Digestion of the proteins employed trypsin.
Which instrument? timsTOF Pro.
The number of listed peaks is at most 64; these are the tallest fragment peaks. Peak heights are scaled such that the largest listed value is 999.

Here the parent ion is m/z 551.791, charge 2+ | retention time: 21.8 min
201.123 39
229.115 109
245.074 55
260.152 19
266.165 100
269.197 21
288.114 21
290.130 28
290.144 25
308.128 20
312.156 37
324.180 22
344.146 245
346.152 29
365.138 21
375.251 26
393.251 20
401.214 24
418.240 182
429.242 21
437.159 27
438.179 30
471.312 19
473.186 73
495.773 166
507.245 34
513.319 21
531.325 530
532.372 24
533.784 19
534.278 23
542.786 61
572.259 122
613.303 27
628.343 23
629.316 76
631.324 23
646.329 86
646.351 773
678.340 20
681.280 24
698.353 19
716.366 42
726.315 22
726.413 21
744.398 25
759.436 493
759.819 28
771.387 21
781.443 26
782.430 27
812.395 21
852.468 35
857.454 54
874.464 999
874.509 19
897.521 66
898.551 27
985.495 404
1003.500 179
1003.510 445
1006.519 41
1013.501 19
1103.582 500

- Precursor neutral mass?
  The value is 1101.567 Da, the product of (m/z − 1.00728) and 2.

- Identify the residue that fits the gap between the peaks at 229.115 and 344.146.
  Spacing 115.031 -> aspartate (D), residue mass 115.027.

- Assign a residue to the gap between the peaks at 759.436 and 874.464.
  The interval measures 115.028 and matches aspartate (D), residue mass 115.027.

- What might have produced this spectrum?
  VEDLDLKDR 0.99

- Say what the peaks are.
  a2 at 201.12 | b2 at 229.12 | internal-ED at 245.07 | y4 2+ at 266.17 | y2 at 290.14 | b3 at 344.15 | y3-NH3 at 401.21 | y3 at 418.24 | internal-EDLD at 473.19 | y4-H2O at 513.32 | y4 at 531.33 | precursor-H2O 2+ at 542.79 | b5 at 572.26 | y5-H2O at 628.34 | y5 at 646.35 | y6 at 759.44 | y7 at 874.46 | y8-H2O at 985.50 | y8 at 1003.51